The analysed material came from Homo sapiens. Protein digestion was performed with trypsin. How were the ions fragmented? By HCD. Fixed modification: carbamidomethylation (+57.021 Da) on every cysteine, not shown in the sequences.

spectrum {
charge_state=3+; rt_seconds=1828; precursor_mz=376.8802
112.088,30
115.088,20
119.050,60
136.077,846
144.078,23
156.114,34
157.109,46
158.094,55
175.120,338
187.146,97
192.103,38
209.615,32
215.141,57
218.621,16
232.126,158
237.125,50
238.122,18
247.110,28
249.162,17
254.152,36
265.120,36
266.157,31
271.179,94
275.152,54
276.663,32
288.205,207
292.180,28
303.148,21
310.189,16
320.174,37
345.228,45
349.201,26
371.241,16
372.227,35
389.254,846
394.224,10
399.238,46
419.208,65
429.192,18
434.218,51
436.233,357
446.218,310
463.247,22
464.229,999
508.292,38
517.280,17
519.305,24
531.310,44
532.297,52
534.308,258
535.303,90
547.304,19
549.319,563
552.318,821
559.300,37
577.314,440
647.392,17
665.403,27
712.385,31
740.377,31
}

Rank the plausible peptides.
RYGSIYTLR
Probability correct: 0.99
Other possibilities: none in contention

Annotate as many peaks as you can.
* 175.120 = y1
* 288.205 = y2
* 389.254 = y3
* 552.318 = y4
* 276.663 = y4 2+
* 665.403 = y5
* 320.174 = b2
* 464.229 = b4
* 577.314 = b5
* 740.377 = b6
* 157.109 = y1-H2O
* 158.094 = y1-NH3
* 271.179 = y2-NH3
* 371.241 = y3-H2O
* 372.227 = y3-NH3
* 534.308 = y4-H2O
* 647.392 = y5-H2O
* 303.148 = b2-NH3
* 446.218 = b4-H2O
* 559.300 = b5-H2O
* 292.180 = a2
* 349.201 = a3
* 436.233 = a4
* 549.319 = a5
* 712.385 = a6
* 187.146 = int. TL-CO
* 215.141 = int. TL
* 237.125 = int. YT-CO
* 247.110 = int. YT-H2O
* 265.120 = int. YT
* 112.088 = immonium R-NH3
* 136.077 = immonium Y

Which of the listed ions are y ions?
y1, y2, y3, y4 and y5.

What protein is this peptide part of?
Kelch domain-containing protein 9 (KLHDC9, Q8NEP7), residues 159 to 167.

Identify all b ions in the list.
b2, b4, b5 and b6.